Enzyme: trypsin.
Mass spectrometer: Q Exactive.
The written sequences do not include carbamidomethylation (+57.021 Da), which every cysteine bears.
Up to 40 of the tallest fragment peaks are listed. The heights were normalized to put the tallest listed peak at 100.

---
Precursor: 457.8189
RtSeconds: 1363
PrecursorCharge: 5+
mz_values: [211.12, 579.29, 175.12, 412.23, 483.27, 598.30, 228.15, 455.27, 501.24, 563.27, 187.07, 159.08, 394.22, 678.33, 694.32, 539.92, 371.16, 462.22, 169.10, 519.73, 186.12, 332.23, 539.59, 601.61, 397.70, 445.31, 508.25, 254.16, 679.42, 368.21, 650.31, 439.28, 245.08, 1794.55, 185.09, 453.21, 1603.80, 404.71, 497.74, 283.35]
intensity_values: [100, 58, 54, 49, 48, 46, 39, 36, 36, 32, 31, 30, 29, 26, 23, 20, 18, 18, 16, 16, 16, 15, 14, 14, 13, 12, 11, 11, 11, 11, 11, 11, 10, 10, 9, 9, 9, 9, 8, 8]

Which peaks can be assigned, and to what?
211.12	b(2)-NH3
579.29	y(5)
175.12	y(1)
412.23	b(4)
483.27	b(5)
598.30	b(6)
228.15	b(2)
455.27	a(5)
501.24	y(13)^3
563.27	y(15)^3
187.07	internal AD
159.08	internal SA
394.22	b(4)-H2O
678.33	y(12)-NH3^2
694.32	y(6)
539.92	y(14)^3 isotope
371.16	internal PSAD
539.59	y(14)^3
601.61	y(16)^3
508.25	y(4)
254.16	internal RP
245.08	internal DE
185.09	internal PS

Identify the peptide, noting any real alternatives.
{"ARPSADADEGPPRRDDAFGER": "99%"}

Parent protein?
Eukaryotic translation initiation factor 4B (EIF4BB, E6ZFG9), residues 219 to 239; number of other genes with the same peptide: 3.

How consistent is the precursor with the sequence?
Referenced to the computed m/z of 457.8189, the error is 0.0 ppm.